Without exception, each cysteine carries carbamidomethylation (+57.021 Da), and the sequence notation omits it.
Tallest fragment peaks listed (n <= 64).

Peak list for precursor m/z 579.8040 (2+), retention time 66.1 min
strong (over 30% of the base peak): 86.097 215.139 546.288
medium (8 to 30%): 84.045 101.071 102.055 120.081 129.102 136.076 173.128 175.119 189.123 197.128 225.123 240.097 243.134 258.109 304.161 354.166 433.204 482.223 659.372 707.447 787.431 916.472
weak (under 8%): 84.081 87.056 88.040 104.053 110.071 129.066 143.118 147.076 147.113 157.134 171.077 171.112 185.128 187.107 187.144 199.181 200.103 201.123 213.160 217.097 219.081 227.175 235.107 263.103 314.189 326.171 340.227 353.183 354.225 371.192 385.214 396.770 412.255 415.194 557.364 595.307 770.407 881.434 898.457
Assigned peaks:
- 175.12: y1 +R
- 304.16: y2 +E
- 433.20: y3 +E
- 546.29: y4 +L
- 659.37: y5 +L
- 787.43: y6 +Q
- 916.47: y7 +E
- 243.13: b2 +EL
- 415.19: y3-H2O
- 770.41: y6-NH3
- 385.21: y6-H2O²⁺
- 898.46: y7-H2O
- 225.12: b2-H2O
- 354.17: b3-H2O
- 482.22: b4-H2O
- 595.31: b5-H2O
- 102.06: a1
- 215.14: a2
- 199.18: int. LL-CO
- 227.18: int. LL
- 240.10: int. EQ-H2O
- 258.11: int. EQ
- 353.18: int. LEQ-H2O
- 371.19: int. LEQ
- 84.05: imm. E-H2O
- 86.10: imm. L/I
- 101.07: imm. Q
Match: ELEQLLEER
Estimated probability: 99%
Elemental formula: C49H83N13O19; Theoretical neutral mass: 1157.5928 Da; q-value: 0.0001; Protein: Uncharacterized protein (GL50803_0017249, A8BAF5); Observed mass: 1157.593 Da; Stretches of unproven order: E1-L2

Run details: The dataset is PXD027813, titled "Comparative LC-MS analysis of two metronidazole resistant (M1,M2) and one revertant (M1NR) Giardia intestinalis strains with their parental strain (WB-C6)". The material is from Giardia lamblia ATCC 50803. Conditions of this sample: material: trophozoite cells; medium: TYI-S-33; strain: WB-C6; genotype: parental, metronidazole sensitive. The protein sample was treated with trypsin for digestion. Instrument and fragmentation method: Q Exactive Plus, HCD.